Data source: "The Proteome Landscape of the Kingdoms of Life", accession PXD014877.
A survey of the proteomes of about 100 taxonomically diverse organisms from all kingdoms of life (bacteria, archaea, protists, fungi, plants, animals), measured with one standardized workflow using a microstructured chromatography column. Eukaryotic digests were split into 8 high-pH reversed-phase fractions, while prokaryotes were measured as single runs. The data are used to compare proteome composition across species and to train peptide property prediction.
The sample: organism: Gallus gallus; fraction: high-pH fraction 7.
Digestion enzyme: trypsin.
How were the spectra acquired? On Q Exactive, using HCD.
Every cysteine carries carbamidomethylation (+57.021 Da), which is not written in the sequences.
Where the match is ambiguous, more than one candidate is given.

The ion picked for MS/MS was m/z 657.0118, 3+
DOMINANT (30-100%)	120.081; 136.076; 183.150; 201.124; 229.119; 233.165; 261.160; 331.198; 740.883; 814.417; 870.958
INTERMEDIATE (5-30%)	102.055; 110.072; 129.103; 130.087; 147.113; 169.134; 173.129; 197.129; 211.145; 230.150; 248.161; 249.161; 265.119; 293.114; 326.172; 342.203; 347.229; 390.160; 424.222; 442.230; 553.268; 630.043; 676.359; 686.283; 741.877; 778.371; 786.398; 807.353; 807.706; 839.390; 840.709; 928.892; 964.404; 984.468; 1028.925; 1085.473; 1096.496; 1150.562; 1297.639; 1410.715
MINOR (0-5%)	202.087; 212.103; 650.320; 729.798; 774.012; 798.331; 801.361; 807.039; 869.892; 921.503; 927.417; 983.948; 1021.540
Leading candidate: DILFEGGPRPWIQEPSK - good, 90%
Mods: none
Mass error: +1.6 ppm
Share of listed intensity explained: 45%
Cleavages seen: 6 of 16
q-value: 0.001
Protein's organism: Gallus gallus
Identified fragments:
| m/z | ion |
|---|---|
| 120.081 | imm. F |
| 201.124 | a2 |
| 814.417 | y14(2+) |
| 870.958 | y15(2+) |
| 229.119 | b2 |
| 331.198 | y3 |
| 740.883 | y13(2+) |
| 676.359 | y12(2+) |
| 147.113 | y1 |
| 129.103 | y1-H2O |
| 130.087 | y1-NH3 |
| 342.203 | b3 |
| 442.230 | y4-H2O |
| 102.055 | imm. E |
| 212.103 | internal GGP |
Probably mixed in: FLYEPLPVESHLDHCMHDHFNAEIVTK (5+), giving y2 248.161, b2 261.160, y3 347.229, b3 424.222, b4 553.268, b5 650.320, y8 921.503